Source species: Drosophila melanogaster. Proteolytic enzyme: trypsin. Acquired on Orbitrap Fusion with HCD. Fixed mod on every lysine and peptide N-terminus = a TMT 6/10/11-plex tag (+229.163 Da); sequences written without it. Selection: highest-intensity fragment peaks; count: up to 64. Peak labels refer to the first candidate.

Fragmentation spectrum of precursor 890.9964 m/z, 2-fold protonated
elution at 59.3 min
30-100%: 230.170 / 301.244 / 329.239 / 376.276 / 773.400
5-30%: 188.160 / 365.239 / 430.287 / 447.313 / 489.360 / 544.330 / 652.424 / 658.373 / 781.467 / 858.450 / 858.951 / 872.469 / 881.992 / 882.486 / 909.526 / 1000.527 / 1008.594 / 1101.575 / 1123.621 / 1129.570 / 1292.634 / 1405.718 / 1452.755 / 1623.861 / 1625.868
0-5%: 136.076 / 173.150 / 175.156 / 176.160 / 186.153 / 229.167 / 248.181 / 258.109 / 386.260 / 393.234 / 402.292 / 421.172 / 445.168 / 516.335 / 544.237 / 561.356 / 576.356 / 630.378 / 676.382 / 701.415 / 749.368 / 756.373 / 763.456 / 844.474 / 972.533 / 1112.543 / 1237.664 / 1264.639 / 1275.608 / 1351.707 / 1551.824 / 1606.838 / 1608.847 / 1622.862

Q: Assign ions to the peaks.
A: y1+ +K at 376.28 | y2+ +I at 489.36 | y3+ +Y at 652.42 | y4+ +E at 781.47 | y5+ +Q at 909.53 | y6+ +V at 1008.59 | y7+ +D at 1123.62 | y8+ +N at 1237.66 | y9+ +N at 1351.71 | y10+ +T at 1452.76 | b1+ +V at 329.24 | b2+ +T at 430.29 | b3+ +N at 544.33 | b4+ +N at 658.37 | b5+ +D at 773.40 | b6+ +V at 872.47 | b7+ +Q at 1000.53 | b8+ +E at 1129.57 | b9+ +Y at 1292.63 | b10+ +I at 1405.72 | y4-H2O+ at 763.46 | b5-NH3+ at 756.37 | b8-NH3+ at 1112.54 | b9-NH3+ at 1275.61 | a1+ at 301.24 | a2+ at 402.29 | a3+ at 516.34 | a4+ at 630.38 | a6+ at 844.47 | a7+ at 972.53 | a8+ at 1101.58 | a9+ at 1264.64 | prec-H2O++ at 881.99 | prec-NH3++ at 882.49 | int. QE at 258.11 | int. QEY at 421.17 | int. TNND at 445.17 | imm. Y at 136.08 | whole tag at 230.17

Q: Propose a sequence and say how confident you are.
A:
1) VTNNDVQEYIK - 99%

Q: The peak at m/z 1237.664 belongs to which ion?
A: What appears at m/z 1237.664 is y8+, namely the last 8 residues (NDVQEYIK), charge 1+.